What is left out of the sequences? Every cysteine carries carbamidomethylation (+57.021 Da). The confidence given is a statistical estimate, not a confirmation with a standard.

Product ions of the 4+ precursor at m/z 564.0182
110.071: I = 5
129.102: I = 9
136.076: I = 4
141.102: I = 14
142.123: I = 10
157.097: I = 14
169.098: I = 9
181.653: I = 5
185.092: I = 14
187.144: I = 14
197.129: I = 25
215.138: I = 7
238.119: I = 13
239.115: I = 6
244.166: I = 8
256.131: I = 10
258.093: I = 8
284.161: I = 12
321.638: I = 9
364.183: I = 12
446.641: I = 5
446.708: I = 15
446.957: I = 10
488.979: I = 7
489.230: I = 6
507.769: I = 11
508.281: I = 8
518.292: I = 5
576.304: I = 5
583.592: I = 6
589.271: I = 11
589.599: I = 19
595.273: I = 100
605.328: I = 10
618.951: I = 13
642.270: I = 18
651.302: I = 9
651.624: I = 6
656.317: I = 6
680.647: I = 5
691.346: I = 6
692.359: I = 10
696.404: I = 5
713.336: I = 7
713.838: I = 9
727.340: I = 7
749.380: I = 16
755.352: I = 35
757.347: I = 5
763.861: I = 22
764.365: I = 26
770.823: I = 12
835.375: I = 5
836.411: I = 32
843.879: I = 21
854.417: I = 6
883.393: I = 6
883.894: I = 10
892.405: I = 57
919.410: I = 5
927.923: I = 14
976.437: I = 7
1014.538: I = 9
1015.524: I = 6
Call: LTSPAPCTNCHGSGARPGTSPK - 99%
Modifications: only the fixed ones | Formula: C91H149N31O32S2 | Matched intensity: 66% | Cleavages seen: 11 of 21 | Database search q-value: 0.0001 | Observed mass: 2252.044 Da | Order not fixed by the main ion series: L1-T2, G12-S20, P21-K22
Peak assignments:
110.071: I = 5 <immonium H>
129.102: I = 9 <y1-H2O>
136.076: I = 4 <?>
141.102: I = 14 <int(PA-CO)>
142.123: I = 10 <?>
157.097: I = 14 <y3-H2O^2>
169.098: I = 9 <int(PA)>
181.653: I = 5 <?>
185.092: I = 14 <int(SP)>
187.144: I = 14 <a2>
197.129: I = 25 <b2-H2O>
215.138: I = 7 <b2>
238.119: I = 13 <int(SPA-H2O)>
239.115: I = 6 <?>
244.166: I = 8 <y2>
256.131: I = 10 <int(SPA)>
258.093: I = 8 <int(PC)>
284.161: I = 12 <b3-H2O>
321.638: I = 9 <?>
364.183: I = 12 <?>
446.641: I = 5 <?>
446.708: I = 15 <?>
446.957: I = 10 <?>
488.979: I = 7 <?>
489.230: I = 6 <?>
507.769: I = 11 <y11^2>
508.281: I = 8 <?>
518.292: I = 5 <?>
576.304: I = 5 <y12^2>
583.592: I = 6 <?>
589.271: I = 11 <?>
589.599: I = 19 <?>
595.273: I = 100 <y17^3>
605.328: I = 10 <?>
618.951: I = 13 <y18^3>
642.270: I = 18 <?>
651.302: I = 9 <y19^3>
651.624: I = 6 <?>
656.317: I = 6 <y13^2>
680.647: I = 5 <?>
691.346: I = 6 <?>
692.359: I = 10 <?>
696.404: I = 5 <?>
713.336: I = 7 <y14^2>
713.838: I = 9 <y14^2 13C>
727.340: I = 7 <b7>
749.380: I = 16 <?>
755.352: I = 35 <y15-NH3^2>
757.347: I = 5 <?>
763.861: I = 22 <y15^2>
764.365: I = 26 <y15^2 13C>
770.823: I = 12 <?>
835.375: I = 5 <y16-NH3^2>
836.411: I = 32 <?>
843.879: I = 21 <y16^2>
854.417: I = 6 <?>
883.393: I = 6 <y17-H2O^2>
883.894: I = 10 <y17-NH3^2>
892.405: I = 57 <y17^2>
919.410: I = 5 <y18-NH3^2>
927.923: I = 14 <y18^2>
976.437: I = 7 <y19^2>
1014.538: I = 9 <y11>
1015.524: I = 6 <?>
Probably co-isolated: TM(ox)GHAGAIVSGSSGTAAAK (3+, m/z 563.95): y6 at 518.292; y7 at 605.328; b7 at 642.270; y8 at 692.359; y9 at 749.380; y10 at 836.411; b9 at 854.417

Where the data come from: Sample species: Mycobacterium tuberculosis H37Rv. The digestion used trypsin. Acquisition was done on Orbitrap Eclipse.